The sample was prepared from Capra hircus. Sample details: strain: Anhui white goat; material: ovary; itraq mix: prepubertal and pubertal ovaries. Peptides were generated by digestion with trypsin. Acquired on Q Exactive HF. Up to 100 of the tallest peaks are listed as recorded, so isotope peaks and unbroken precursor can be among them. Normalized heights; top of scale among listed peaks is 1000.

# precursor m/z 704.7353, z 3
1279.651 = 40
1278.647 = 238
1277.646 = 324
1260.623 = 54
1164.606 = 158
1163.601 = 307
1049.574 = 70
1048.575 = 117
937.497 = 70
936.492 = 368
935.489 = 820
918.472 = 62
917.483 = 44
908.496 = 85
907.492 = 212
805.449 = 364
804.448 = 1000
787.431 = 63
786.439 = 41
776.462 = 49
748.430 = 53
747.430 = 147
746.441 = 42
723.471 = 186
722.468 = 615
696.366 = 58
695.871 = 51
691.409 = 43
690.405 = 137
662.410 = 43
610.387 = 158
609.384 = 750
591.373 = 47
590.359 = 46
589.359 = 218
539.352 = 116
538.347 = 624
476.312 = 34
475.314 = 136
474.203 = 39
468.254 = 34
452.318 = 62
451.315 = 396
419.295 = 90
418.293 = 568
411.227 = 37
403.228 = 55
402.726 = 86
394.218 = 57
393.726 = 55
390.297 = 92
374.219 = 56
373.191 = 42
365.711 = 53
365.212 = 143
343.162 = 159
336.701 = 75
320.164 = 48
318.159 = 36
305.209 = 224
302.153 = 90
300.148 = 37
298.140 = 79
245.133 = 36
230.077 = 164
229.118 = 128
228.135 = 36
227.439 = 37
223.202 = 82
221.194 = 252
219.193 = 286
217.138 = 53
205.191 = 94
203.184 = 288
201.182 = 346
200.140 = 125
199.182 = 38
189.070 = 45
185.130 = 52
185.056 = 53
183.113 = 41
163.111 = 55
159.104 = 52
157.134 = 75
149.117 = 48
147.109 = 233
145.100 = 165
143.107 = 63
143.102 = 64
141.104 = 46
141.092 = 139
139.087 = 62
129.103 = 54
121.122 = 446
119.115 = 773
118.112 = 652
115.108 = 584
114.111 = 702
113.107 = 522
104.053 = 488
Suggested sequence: (itraq8)-IGNTGGMLDNILASK(itraq8)
Confidence in the match: 99%
Monoisotopic mass: 2111.1870 Da; Intensity explained: 79%; Cleavages seen: 14 of 14; Taxon: Capra hircus
Assigned peaks:
- imm M, 104.053
- reporter ion, 113.107
- reporter ion, 114.111
- reporter ion, 115.108
- reporter ion, 118.112
- reporter ion, 119.115
- reporter ion, 121.122
- int(GM), 189.070
- int(NI-CO), 200.140
- int(ML-CO), 217.138
- int(NI), 228.135
- int(LD), 229.118
- int(DN), 230.077
- int(ML), 245.133
- int(GML), 302.153
- cleaved tag, 305.209
- int(LDN), 343.162
- a1, 390.297
- b1, 418.293
- b1 iso1, 419.295
- y1, 451.315
- y1 iso1, 452.318
- int(MLDN), 474.203
- b2, 475.314
- y2, 538.347
- y2 iso1, 539.352
- b3, 589.359
- b3 iso1, 590.359
- y3-H2O, 591.373
- y3, 609.384
- y3 iso1, 610.387
- a4, 662.410
- b4, 690.405
- b4 iso1, 691.409
- y4, 722.468
- y4 iso1, 723.471
- b5, 747.430
- b5 iso1, 748.430
- b6-H2O, 786.439
- b6-NH3, 787.431
- b6, 804.448
- b6 iso1, 805.449
- a7, 907.492
- a7 iso1, 908.496
- b7-H2O, 917.483
- b7-NH3, 918.472
- b7, 935.489
- b7 iso1, 936.492
- b7 iso2, 937.497
- b8, 1048.575
- b8 iso1, 1049.574
- b9, 1163.601
- b9 iso1, 1164.606
- b10-NH3, 1260.623
- b10, 1277.646
- b10 iso1, 1278.647
- b10 iso2, 1279.651